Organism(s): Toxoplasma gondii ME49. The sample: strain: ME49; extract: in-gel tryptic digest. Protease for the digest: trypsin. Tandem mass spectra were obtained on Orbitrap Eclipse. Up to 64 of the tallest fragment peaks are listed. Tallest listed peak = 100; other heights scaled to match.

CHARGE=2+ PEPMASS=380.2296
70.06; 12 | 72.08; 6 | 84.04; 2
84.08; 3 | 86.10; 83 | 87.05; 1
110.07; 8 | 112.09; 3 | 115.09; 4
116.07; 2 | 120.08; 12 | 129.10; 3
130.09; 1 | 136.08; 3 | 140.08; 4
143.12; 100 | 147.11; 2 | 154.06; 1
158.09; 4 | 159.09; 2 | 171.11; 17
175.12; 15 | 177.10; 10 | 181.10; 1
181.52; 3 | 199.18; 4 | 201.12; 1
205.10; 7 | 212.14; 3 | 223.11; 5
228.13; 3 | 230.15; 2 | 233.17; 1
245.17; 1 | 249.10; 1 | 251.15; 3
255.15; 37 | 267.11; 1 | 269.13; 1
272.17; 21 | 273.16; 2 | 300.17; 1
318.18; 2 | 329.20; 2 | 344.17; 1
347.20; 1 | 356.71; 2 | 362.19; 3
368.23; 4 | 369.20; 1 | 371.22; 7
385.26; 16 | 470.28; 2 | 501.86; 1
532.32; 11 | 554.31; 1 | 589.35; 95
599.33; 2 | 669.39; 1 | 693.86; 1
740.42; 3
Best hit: GLGFLPR, 0.99
Modified residues: none
Molecular formula: C36H58N10O8
Mass error: +1.0 ppm
Matched intensity: 83%
Organism: Toxoplasma gondii
Order taken from the database: G1-L2
Peaks accounted for:
70.06 → imm P
86.10 → imm L/I
112.09 → imm R-NH3
120.08 → imm F
143.12 → a2+
158.09 → y1-NH3+
171.11 → b2+
175.12 → y1+
177.10 → int GF-CO
205.10 → int GF
228.13 → b3+
255.15 → y2-NH3+
272.17 → y2+
318.18 → int LGF
368.23 → y3-NH3+
371.22 → precursor-H2O++
385.26 → y3+
470.28 → b5-H2O+
532.32 → y4+
589.35 → y5+